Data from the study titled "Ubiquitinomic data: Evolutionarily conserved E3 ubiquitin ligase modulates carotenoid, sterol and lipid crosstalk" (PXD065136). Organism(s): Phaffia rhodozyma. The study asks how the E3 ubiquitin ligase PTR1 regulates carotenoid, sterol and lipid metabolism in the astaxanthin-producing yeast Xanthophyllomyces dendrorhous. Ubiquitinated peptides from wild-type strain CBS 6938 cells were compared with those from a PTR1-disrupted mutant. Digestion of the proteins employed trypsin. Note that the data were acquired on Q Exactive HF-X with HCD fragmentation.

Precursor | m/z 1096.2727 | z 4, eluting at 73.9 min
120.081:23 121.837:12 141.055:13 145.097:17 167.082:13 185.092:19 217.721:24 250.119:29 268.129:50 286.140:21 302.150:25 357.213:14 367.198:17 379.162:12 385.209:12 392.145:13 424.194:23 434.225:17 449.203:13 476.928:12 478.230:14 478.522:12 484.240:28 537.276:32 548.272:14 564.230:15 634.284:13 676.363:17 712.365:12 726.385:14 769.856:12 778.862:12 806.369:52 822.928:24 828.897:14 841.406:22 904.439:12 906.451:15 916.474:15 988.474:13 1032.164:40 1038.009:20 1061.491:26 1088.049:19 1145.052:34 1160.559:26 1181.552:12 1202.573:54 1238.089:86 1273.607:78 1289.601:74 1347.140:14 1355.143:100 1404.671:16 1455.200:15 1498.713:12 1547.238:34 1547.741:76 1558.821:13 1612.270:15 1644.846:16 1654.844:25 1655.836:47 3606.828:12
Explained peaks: 434.225 is y(4)+ | 676.363 is y(5)+ | 906.451 is y(7)+ | 1644.846 is y(14)+ | 822.928 is y(14)++ | 1038.009 is y(18)++ | 1145.052 is y(20)++ | 1202.573 is y(21)++ | 1238.089 is y(22)++ | 1273.607 is y(23)++ | 1355.143 is y(24)++ | 1404.671 is y(25)++ | 1455.200 is y(26)++ | 1498.713 is y(27)++ | 1547.238 is y(28)++ | 449.203 is b(4)+ | 564.230 is b(5)+ | 806.369 is b(6)+ | 1061.491 is b(9)+ | 1160.559 is b(10)+ | 1289.601 is b(11)+ | 302.150 is b(3)-H2O+ | 778.862 is b(14)-H2O++ | 828.897 is b(15)-NH3++ | 145.097 is a(2)+ | 167.082 is PS-H2O internal | 185.092 is PS internal | 268.129 is PST-H2O internal | 286.140 is PST internal | 357.213 is LKD internal | 385.209 is PSTV internal | 392.145 is FED internal | 484.240 is PSAVE internal | 548.272 is PSTVY internal | 634.284 is FEDK[GG] internal | 120.081 is F immonium | 1547.741 is y(28)++ 13C
First choice: ATFEDK[GG]PSAVEPSTVYAADVDEDSVSPTPLKDTEK[GG]GTEK
Conf.: 90%
Formula: C187H293N47O74; Calculated mass: 4381.0609 Da; Mass error: +0.2 ppm; Matched intensity: 69%; Bonds covered: 19 of 38; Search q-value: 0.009; Precursor neutral mass: 4381.062 Da